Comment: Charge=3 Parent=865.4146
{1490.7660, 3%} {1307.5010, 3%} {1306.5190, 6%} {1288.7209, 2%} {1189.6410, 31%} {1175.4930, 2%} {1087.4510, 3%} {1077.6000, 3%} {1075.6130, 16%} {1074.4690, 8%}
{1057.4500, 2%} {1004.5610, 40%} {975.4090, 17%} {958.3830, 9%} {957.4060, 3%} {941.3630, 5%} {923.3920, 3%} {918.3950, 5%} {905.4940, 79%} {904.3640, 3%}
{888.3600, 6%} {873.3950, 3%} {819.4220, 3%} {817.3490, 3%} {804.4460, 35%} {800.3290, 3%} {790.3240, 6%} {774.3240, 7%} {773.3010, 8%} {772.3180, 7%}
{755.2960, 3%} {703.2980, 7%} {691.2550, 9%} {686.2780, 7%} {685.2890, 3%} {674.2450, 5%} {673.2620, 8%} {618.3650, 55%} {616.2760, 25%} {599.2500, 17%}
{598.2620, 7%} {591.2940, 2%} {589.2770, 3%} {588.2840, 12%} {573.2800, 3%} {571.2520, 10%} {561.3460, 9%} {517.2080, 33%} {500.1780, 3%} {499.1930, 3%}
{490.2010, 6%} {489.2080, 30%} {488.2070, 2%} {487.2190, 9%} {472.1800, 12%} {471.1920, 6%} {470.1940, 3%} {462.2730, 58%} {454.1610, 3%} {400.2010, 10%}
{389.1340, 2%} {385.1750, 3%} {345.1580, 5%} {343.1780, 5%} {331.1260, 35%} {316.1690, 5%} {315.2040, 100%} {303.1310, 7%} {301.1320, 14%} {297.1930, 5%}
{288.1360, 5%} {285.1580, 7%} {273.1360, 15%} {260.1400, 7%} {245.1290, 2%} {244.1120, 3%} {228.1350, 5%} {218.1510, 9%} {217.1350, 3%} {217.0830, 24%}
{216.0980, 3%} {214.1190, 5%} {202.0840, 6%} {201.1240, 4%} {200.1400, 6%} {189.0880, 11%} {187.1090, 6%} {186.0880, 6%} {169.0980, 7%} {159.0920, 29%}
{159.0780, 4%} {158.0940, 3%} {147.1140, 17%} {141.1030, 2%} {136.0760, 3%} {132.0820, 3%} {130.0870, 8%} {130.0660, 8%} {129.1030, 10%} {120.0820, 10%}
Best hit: SENWVSNTGESDVNAVTWGVFPAK
Certainty: very strong, 99%
Other contenders: n/a
Modified residues: none
Molecular formula: C115H168N30O39
Monoisotopic mass: 2593.2085 Da
Explained intensity: 84%
Observed mass: 2593.222 Da
Fragment assignments: 315.2040 y3, 905.4940 y8, 462.2730 y4, 618.3650 y6, 1004.5610 y9, 804.4460 y7, 331.1260 b3, 517.2080 b4, 1189.6410 y11, 489.2080 a4, 159.0920 immonium W, 616.2760 b5, 217.0830 b2, 147.1140 y1, 975.4090 b9, 599.2500 b5-NH3, 1075.6130 y10, 273.1360 internal-NW-CO, 301.1320 internal-NW, 588.2840 a5, 189.0880 a2, 400.2010 internal-NWV, 129.1030 y1-H2O, 120.0820 immonium F, 561.3460 y5, 958.3830 b9-NH3, 218.1510 y2, 130.0870 y1-NH3, 303.1310 a3, 598.2620 b5-H2O, 260.1400 internal-TW-CO, 169.0980 internal-PA, 686.2780 b6-NH3, 285.1580 internal-VNA, 703.2980 b6, 1306.5190 b12, 186.0880 internal-NA, 187.1090 internal-VS, 202.0840 internal-SN, 200.1400 y2-H2O, 297.1930 y3-H2O, 288.1360 internal-TW, 214.1190 internal-VN, 918.3950 b8, 343.1780 internal-WGV, 345.1580 internal-TWG, 316.1690 internal-FPA, 201.1240 y2-NH3, 159.0780 internal-TG, 685.2890 b6-H2O, 158.0940 internal-NA-CO, 800.3290 b7-NH3, 216.0980 internal-NT, 500.1780 b4-NH3, 217.1350 internal-FP-CO, 817.3490 b7, 1490.7660 y14, 957.4060 b9-H2O, 1087.4510 b10-NH3, 499.1930 b4-H2O, 245.1290 internal-FP, 141.1030 internal-PA-CO, 1288.7209 y12, 389.1340 internal-GESD

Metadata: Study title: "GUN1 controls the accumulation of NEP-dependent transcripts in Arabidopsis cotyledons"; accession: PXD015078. The analysed material came from Arabidopsis thaliana. Experimental condition: strain: Col-0; genotype: wild type; material: seedlings (cotyledons); treatment: lincomycin; time: 6 days after sowing; extract: soluble protein fraction. Protease: trypsin. The measurements were made on Q Exactive.